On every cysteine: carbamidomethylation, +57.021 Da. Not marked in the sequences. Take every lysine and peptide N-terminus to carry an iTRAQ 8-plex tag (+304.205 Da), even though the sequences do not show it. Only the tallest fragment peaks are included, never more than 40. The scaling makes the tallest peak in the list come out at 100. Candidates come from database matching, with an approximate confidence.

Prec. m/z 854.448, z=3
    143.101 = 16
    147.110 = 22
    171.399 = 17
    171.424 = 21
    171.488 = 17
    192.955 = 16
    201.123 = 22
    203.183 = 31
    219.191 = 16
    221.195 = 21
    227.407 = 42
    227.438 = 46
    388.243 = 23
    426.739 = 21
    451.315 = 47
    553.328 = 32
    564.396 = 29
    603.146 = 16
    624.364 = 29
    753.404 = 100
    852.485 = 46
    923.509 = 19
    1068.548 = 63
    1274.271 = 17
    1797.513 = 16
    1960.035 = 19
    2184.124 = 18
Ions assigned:
* 451.315 = y1
* 564.396 = y2
* 553.328 = b2
* 624.364 = b3
* 753.404 = b4
* 852.485 = b5
* 1068.548 = b7
* 201.123 = VT internal
Candidate sequences:
1) TFAEVTDLDNEVNNMLK (good, 90%)
Modified residues: only the fixed ones; Molecular formula: C97[13C]14H181N27[15N]2O37S; Calculated mass: 2560.3304 Da; Precursor neutral mass: 2560.322 Da; Stretches of unproven order: T1-F2, T6-D7, L8-M15

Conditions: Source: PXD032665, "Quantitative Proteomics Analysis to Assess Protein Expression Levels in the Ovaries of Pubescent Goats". The biological source of the sample is Capra hircus. Experimental condition: strain: Anhui white goat; material: ovary; itraq mix: prepubertal and pubertal ovaries. Enzymatic digestion was performed using trypsin. These spectra were measured on Q Exactive HF.